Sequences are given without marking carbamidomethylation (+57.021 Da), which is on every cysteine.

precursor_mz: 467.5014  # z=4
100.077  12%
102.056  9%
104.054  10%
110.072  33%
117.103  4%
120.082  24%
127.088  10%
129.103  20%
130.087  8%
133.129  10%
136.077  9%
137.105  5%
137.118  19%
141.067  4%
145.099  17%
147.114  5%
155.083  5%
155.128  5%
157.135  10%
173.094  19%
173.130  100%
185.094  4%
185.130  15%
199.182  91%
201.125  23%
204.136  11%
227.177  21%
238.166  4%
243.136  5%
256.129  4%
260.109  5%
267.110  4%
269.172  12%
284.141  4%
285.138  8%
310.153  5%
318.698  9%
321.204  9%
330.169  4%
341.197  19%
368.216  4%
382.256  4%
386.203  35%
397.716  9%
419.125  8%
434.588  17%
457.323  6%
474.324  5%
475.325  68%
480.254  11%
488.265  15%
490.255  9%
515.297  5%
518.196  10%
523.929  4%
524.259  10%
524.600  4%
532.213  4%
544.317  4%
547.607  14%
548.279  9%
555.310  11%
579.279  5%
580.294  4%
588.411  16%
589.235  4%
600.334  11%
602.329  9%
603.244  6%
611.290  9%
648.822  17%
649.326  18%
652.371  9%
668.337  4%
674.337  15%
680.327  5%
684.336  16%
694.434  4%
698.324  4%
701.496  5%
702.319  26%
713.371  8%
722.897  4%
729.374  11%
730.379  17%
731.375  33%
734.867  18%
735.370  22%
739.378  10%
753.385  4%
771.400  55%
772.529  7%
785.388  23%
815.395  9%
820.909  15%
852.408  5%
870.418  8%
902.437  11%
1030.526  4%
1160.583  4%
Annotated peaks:
- y1 +K, 147.11
- y2 +G, 204.14
- y3 +H, 341.20
- y4 +F, 488.27
- y5 +W, 674.34
- y6 +P, 771.40
- y6^2, 386.20
- y7 +M, 902.44
- y8 +K, 1030.53
- y9^2 +E, 580.29
- y10^2 +H, 648.82
- y11^2 +A, 684.34
- y12^2 +T, 734.87
- y13^2 +T, 785.39
- y13^3, 523.93
- y14^2 +A, 820.91
- y14^3, 547.61
- b2 +LI, 227.18
- y1-18, 129.10
- y1-17, 130.09
- a2, 199.18
- internal-TAH, 310.15
- imm(E), 102.06
- imm(M), 104.05
- imm(H), 110.07
- imm(F), 120.08
- y10^2 13C, 649.33
- y12^2 13C, 735.37
Top candidate: LIATTAHEKMPWFHGK (99%)
PTMs: none
Molecular formula: C87H131N23O21S
Monoisotopic mass: 1865.9611 Da
Mass error: +8.3 ppm
Intensity explained: 41%
Bonds covered: 14 of 15
Taxon: Homo sapiens

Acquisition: Sample species: Homo sapiens. Conditions of this sample: extract: whole proteome; method: triplex SILAC (light/medium/heavy), basic reversed-phase fractionation, Q Exactive; silac mix: light lenalidomide 1 uM, medium lenalidomide 10 uM, heavy DMSO; fraction: 01. Proteins were cut into peptides with trypsin. Fragmentation type: HCD.